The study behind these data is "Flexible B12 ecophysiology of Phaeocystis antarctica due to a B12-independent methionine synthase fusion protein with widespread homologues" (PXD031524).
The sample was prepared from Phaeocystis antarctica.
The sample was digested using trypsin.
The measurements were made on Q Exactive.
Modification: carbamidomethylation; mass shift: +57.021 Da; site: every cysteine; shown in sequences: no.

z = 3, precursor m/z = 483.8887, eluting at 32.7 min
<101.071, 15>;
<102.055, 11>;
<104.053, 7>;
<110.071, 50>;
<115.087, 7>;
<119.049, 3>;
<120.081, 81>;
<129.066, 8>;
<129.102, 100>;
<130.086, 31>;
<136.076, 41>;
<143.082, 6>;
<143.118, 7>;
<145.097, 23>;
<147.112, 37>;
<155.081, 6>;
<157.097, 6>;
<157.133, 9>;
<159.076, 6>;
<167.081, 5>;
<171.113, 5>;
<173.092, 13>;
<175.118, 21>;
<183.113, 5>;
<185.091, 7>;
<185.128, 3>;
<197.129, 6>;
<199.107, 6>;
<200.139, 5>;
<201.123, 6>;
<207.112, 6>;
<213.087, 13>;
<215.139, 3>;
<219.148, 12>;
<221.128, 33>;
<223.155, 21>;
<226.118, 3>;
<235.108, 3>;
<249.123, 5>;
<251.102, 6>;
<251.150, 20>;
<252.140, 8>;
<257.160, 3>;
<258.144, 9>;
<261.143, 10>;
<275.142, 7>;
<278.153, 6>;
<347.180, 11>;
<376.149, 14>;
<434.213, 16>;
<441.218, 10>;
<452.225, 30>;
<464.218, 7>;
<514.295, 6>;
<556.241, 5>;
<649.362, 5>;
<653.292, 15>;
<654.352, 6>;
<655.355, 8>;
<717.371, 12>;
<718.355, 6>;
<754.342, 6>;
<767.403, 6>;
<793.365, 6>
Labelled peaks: y1 = 147.112 | y2 = 278.153 | y3 = 441.218 | y4 = 556.241 | y5 = 653.292 | y6 = 754.342 | b2 = 251.150 | b4 = 452.225 | b5++ = 275.142 | y1-H2O = 129.102 | y1-NH3 = 130.086 | b3-H2O = 347.180 | b4-H2O = 434.213 | a2 = 223.155 | internal PDY = 376.149 | Imm-M = 104.053 | Imm-H = 110.071 | Imm-Y = 136.076
Peptide call: HINSPM[+15.9949]TPDYMK
Assignment confidence: 99%
Molecular formula: C62H96N16O20S2; Theoretical neutral mass: 1448.6428 Da; Precursor mass error: +1.0 ppm; Matched intensity: 49%; Taxon: Phaeocystis antarctica; Neutral mass: 1448.644 Da; Residues the ladder does not order: H1-I2, N3-S4